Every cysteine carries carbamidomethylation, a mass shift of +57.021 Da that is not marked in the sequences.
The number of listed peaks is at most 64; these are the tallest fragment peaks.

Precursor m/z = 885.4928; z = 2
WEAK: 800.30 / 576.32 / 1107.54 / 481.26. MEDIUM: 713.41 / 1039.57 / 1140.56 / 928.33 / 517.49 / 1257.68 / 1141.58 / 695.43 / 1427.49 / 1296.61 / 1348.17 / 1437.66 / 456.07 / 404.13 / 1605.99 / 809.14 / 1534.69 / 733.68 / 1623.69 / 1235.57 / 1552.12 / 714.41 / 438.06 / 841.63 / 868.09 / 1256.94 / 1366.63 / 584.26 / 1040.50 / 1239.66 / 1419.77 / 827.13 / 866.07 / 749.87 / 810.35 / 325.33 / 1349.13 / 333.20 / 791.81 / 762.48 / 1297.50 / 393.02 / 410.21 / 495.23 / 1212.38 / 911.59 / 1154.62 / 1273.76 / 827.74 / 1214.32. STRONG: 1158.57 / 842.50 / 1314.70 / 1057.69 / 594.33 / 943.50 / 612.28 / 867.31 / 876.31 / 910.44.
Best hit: GLTALGVTNTPEVLADAK
Confidence: secure, 99%
Alternatives: none close
Mods: none
Formula: C77H132N20O27
Precursor error: +7.9 ppm
Explained intensity: 78%
Backbone bonds with an ion: 12 of 17
Residues whose order the peaks leave open: G1-T3, A4-L5, P11-E12, D16-A17
What each peak is: 325.33 = b4-H2O, 333.20 = y3, 404.13 = y4, 438.06 = b5-H2O, 456.07 = b5, 495.23 = b6-H2O, 517.49 = y5, 584.26 = a7, 594.33 = b7-H2O, 612.28 = b7, 695.43 = b8-H2O, 713.41 = b8, 714.41 = b8+i, 749.87 = y15(2+), 842.50 = y8, 876.31 = prec-H2O(2+), 910.44 = b10-H2O, 928.33 = b10, 943.50 = y9, 1039.57 = y10-H2O, 1057.69 = y10, 1140.56 = y11-H2O, 1141.58 = y11-H2O+i, 1154.62 = b12, 1158.57 = y11, 1235.57 = b13-H2O, 1239.66 = y12-H2O, 1257.68 = y12, 1296.61 = y13-H2O, 1297.50 = y13-H2O+i, 1314.70 = y13, 1366.63 = b14, 1419.77 = b15-H2O, 1437.66 = b15, 1534.69 = b16-H2O, 1605.99 = b17-H2O, 1623.69 = b17

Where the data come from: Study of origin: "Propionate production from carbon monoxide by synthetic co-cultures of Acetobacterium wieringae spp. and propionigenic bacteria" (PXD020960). Species listed for the study: Acetobacterium wieringae and Anaerotignum neopropionicum DSM 3847. For digestion, trypsin was used. Run on LTQ Orbitrap, fragmented with CID. Fragment m/z values are accurate only to about 0.5.